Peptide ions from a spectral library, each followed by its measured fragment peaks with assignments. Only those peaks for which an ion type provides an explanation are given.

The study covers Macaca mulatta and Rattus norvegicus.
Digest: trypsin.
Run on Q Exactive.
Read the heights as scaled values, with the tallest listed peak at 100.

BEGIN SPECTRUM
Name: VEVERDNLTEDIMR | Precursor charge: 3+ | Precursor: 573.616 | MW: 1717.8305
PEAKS
158.092/6 <y1-NH3+>,175.119/26 <y1+>,201.123/70 <a2+>,229.117/41 <b2+>,289.132/8 <y2-NH3+>
306.158/7 <y2+>,419.242/46 <y3+>,534.269/29 <y4+>,631.811/8 <y10++>,632.312/8 <y10++ iso1>
663.310/33 <y5+>,696.335/13 <y11++>,728.350/10 <b6+>,736.857/10 <y12-H2O++>,745.865/100 <y12++>
764.359/38 <y6+>,801.383/17 <y13-H2O++>,801.872/11 <y13-NH3++>,810.388/49 <y13++>,842.396/27 <b7+>
991.489/7 <y8+>
END SPECTRUM
Estimated confidence: 0.99

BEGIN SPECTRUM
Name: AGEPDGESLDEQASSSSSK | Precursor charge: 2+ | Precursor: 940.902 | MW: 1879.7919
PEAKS
147.112/8 <y1+>,187.070/7 <internal GE>,213.086/35 <internal PD>,227.101/12 <internal EP>,234.145/10 <y2+>
258.107/27 <b3+>,270.108/20 <internal PDG>,302.100/7 <internal DGE>,321.177/12 <y3+>,399.150/43 <internal GEPD>
408.208/12 <y4+>,495.237/36 <y5+>,582.270/49 <y6+>,653.308/28 <y7+>,656.253/8 <b7+>
781.367/28 <y8+>,803.342/25 <y16-H2O++>,812.349/100 <y16++>,910.409/37 <y9+>,1025.443/70 <y10+>
1138.524/30 <y11+>,1225.553/94 <y12+>,1354.597/13 <y13+>,1411.611/36 <y14+>,1526.650/31 <y15+>
1623.675/23 <y16+>
END SPECTRUM
Estimated confidence: 0.99